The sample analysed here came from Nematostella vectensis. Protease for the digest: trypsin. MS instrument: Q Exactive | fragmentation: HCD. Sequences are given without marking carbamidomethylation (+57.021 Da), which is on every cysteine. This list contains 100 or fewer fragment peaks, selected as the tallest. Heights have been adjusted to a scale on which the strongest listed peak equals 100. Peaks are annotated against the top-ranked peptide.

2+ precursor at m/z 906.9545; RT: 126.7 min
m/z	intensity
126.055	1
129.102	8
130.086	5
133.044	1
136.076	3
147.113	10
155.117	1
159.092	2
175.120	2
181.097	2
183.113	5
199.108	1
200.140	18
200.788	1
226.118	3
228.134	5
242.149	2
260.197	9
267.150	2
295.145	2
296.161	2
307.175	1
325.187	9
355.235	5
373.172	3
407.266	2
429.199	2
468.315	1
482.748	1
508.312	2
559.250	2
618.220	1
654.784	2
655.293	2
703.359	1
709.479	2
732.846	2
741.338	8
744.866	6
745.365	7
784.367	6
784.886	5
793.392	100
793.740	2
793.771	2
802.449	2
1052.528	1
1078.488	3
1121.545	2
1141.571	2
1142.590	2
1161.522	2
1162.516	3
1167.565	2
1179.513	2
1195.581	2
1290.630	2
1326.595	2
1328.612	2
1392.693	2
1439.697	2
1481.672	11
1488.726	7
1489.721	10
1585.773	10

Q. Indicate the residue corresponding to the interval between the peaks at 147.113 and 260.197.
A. The gap is 113.084, which matches leucine or isoleucine (L/I), residue mass 113.084.

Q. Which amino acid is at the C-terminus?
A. Lysine, K.

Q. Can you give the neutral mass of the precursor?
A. Take the m/z, subtract 1.00728, multiply what remains by 2, and you get 1811.894 Da.

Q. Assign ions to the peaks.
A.
147.113 → y1
260.197 → y2
407.266 → y3
508.312 → y4
802.449 → y6
1290.630 → y10
1488.726 → y12
744.866 → y12^2+
1585.773 → y13
793.392 → y13^2+
228.134 → b2
325.187 → b3
129.102 → y1-H2O
130.086 → y1-NH3
784.886 → y13-NH3^2+
307.175 → b3-H2O
200.140 → a2
181.097 → int. PT-H2O
199.108 → int. PT
267.150 → int. FF-CO
295.145 → int. FF
296.161 → int. PPT
429.199 → int. PTTE
655.293 → int. PPTTEE
745.365 → y12^2+ 13C
1489.721 → y12 13C

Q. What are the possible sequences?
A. NLPPTTEEEFFTFLK (99%)

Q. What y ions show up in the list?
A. y1, y2, y3, y4, y6, y10, y12 and y13.

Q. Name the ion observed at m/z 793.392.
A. The ion y13^2+ accounts for m/z 793.392: the last 13 residues (PPTTEEEFFTFLK), charge 2+.